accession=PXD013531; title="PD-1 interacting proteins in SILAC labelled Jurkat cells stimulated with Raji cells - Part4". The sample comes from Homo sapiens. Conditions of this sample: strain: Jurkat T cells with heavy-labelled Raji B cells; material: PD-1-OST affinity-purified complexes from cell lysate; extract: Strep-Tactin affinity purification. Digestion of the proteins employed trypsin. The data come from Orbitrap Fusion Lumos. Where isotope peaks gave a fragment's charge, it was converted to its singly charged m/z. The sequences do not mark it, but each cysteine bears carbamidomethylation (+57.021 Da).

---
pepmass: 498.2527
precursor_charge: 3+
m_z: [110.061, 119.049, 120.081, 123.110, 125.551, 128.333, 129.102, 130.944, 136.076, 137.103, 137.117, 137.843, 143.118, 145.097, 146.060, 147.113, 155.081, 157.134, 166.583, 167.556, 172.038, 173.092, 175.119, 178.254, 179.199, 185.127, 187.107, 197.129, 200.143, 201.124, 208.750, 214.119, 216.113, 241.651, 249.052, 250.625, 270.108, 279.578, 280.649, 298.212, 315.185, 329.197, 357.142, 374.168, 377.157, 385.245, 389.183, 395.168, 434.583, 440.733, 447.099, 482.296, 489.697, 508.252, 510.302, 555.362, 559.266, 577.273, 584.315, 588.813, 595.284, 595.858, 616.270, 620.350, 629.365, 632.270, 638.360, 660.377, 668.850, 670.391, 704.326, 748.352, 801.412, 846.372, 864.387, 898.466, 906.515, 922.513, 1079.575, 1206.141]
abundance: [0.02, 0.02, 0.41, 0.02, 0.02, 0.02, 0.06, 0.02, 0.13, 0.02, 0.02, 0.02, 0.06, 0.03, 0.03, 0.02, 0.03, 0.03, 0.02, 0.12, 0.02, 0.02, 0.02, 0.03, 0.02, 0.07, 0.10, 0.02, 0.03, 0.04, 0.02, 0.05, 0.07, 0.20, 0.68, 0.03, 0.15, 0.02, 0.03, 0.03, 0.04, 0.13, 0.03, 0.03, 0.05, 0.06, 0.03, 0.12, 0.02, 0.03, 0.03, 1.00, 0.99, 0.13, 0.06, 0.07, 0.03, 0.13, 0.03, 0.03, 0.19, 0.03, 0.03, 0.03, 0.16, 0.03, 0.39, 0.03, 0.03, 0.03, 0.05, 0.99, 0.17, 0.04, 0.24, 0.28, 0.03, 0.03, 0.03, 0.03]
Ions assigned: {"185.127": "y1 +R(+10.01)", "298.212": "y2 +L", "385.245": "y3 +S", "482.296": "y4 +P", "241.651": "y4^2", "629.365": "y5 +F", "315.185": "y5^2", "801.412": "y7 +GD", "898.466": "y8 +P", "395.168": "b3 +EHQ", "508.252": "b4 +I", "595.284": "b5 +S", "864.387": "b8 +PGD", "440.733": "y8-H2O^2", "377.157": "b3-H2O", "577.273": "b5-H2O", "846.372": "b8-H2O", "270.108": "int(PGD)", "357.142": "int(SPGD)", "120.081": "imm. F"}
What it could be:
- EHQISPGDFPSLR(+10.01) - confident, 99%
Modified residues: a heavy SILAC label on R13
Molecular formula: C59[13C]6H99N15[15N]4O21
Monoisotopic mass: 1491.7346 Da
Mass error: +1.1 ppm
Intensity explained: 41%
Bonds covered: 9 of 12
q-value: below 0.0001
Precursor neutral mass: 1491.736 Da
Residues whose order the peaks leave open: E1-Q3, G7-D8